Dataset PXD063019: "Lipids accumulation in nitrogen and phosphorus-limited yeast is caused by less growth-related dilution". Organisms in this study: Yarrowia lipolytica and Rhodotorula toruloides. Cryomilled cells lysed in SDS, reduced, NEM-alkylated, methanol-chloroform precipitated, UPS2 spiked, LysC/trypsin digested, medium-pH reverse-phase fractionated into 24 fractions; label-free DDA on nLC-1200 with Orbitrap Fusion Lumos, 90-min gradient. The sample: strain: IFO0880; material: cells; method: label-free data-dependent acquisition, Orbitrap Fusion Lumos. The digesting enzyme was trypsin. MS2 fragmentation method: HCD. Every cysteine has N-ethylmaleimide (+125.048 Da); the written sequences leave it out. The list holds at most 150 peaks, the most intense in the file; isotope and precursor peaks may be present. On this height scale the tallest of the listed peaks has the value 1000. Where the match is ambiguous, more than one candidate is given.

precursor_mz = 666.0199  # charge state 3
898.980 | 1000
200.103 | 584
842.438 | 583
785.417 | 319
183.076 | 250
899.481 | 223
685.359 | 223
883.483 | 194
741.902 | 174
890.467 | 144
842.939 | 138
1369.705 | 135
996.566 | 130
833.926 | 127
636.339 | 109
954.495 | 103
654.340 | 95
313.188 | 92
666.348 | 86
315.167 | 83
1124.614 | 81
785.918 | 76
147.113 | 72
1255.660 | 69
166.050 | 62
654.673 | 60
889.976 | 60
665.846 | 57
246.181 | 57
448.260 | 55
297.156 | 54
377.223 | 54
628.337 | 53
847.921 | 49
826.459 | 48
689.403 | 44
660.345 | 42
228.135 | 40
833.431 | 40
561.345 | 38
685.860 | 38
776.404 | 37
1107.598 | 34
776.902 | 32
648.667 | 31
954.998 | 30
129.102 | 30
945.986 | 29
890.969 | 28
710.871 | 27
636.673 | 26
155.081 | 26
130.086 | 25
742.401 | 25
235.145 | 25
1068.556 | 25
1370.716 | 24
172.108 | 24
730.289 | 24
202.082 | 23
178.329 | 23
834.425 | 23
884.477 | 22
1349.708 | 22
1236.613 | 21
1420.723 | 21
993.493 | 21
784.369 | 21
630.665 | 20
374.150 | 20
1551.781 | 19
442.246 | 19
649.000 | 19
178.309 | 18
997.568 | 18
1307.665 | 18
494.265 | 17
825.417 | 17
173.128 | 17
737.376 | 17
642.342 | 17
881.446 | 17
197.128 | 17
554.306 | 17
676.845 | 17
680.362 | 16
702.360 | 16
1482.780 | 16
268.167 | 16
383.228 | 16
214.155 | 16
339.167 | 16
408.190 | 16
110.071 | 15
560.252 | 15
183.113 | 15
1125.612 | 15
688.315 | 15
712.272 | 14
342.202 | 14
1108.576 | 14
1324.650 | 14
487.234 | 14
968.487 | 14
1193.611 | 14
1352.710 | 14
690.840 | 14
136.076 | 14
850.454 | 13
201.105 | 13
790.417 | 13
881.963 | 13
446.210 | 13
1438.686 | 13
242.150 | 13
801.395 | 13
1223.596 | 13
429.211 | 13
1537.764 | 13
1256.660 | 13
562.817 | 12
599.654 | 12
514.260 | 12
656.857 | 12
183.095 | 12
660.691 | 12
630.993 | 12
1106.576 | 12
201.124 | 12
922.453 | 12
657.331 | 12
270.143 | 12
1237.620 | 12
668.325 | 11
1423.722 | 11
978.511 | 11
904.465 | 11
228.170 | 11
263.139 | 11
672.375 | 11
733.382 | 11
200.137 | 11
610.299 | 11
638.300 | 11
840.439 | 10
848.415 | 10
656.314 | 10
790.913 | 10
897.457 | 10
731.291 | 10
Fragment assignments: 110.07 H immonium, 129.10 y1-18, 130.09 y1-17, 147.11 y1, 172.11 a2, 173.13 internal SI-28, 183.08 b2-17, 183.11 internal SI-18, 200.10 b2, 201.11 b2+i, 201.12 internal SI, 202.08 internal NS, 214.16 internal QL-28, 228.14 internal LN, 228.17 y2-18, 242.15 internal QL, 246.18 y2, 297.16 internal LNS-18, 313.19 b3, 315.17 internal LNS, 374.15 internal NMQ, 377.22 y3, 429.21 internal NSIN, 442.25 y8(2+), 446.21 internal SINM, 448.26 y4, 487.23 internal INMQ, 514.26 b5, 554.31 y10-17(2+), 561.35 y5, 562.82 y10(2+), 599.65 y16(3+), 628.34 y11(2+), 642.34 y17(3+), 660.35 p-17(3+), 672.38 y6-17, 676.85 y12-17(2+), 685.36 y12(2+), 685.86 y12(2+)+i, 689.40 y6, 733.38 y13-17(2+), 741.90 y13(2+), 742.40 y13(2+)+i, 776.40 y14-18(2+), 776.90 y14-18(2+)+i, 785.42 y14(2+), 785.92 y14(2+)+i, 826.46 y7, 833.43 y15-18(2+), 833.93 y15-17(2+), 834.43 y15-17(2+)+i, 842.44 y15(2+), 842.94 y15(2+)+i, 883.48 y8, 889.98 y16-18(2+), 890.47 y16-17(2+), 890.97 y16-17(2+)+i, 898.98 y16(2+), 899.48 y16(2+)+i, 954.50 y17-17(2+), 955.00 y17-17(2+)+i, 996.57 y9, 997.57 y9+i, 1107.60 y10-17, 1255.66 y11, 1256.66 y11+i, 1307.67 b12, 1369.71 y12, 1370.72 y12+i
Likeliest peptide: AQLNSINMQLGHQLAMVK
Match confidence: 99%
Chemical formula: C85H146N26O25S2; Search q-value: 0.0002; Order not fixed by the main ion series: none